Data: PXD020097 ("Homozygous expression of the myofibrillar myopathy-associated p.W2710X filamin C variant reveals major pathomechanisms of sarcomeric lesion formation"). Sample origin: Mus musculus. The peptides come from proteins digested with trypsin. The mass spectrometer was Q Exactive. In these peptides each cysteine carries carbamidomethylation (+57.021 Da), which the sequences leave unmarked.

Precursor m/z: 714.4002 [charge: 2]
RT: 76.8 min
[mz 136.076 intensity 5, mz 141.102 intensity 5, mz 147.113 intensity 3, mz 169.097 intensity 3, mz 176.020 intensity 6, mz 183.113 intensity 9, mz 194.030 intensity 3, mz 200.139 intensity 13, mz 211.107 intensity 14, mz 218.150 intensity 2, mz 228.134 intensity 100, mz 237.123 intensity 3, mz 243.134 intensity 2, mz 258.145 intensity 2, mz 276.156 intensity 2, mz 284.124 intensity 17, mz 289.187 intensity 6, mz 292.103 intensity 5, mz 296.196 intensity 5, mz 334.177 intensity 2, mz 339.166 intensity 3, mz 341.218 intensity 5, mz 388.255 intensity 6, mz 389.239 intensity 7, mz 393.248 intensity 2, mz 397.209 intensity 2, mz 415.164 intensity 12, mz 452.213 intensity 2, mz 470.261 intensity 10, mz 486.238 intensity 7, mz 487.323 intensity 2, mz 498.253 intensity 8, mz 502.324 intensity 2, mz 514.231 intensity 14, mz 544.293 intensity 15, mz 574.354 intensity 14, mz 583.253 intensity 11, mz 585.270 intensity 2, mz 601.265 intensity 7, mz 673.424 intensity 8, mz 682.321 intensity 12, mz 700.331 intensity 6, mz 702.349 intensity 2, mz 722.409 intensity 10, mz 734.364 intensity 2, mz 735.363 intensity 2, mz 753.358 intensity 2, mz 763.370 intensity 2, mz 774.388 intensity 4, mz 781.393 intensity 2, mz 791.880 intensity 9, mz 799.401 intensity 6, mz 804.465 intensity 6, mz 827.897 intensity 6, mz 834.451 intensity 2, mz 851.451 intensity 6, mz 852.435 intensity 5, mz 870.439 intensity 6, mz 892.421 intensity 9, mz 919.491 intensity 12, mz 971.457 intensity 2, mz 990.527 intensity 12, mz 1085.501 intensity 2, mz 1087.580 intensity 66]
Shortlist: {"INIPADMVSVVAAK": "99%"}
Chemical formula: C63H110N16O19S; Calculated monoisotopic mass: 1426.7854 Da; Mass error: +0.3 ppm; Matched intensity: 64%; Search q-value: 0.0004; Protein: Nebulin (Neb, A0A571BF58); Residues: 5023-5036; Organism: Mus musculus; Neutral mass: 1426.786 Da; Residues whose order the peaks leave open: I1-N2
Annotation:
internal PA-CO	141.10
y1	147.11
internal PA	169.10
a2	200.14
b2-NH3	211.11
y2	218.15
b2	228.13
internal PAD	284.12
y3	289.19
b3	341.22
y4	388.26
internal IPAD	397.21
internal PADM	415.16
y5	487.32
internal PADMV	514.23
y11++	544.29
y6	574.35
internal PADMVS	601.27
y7	673.42
y8	804.47
y9	919.49
y10	990.53
y11	1087.58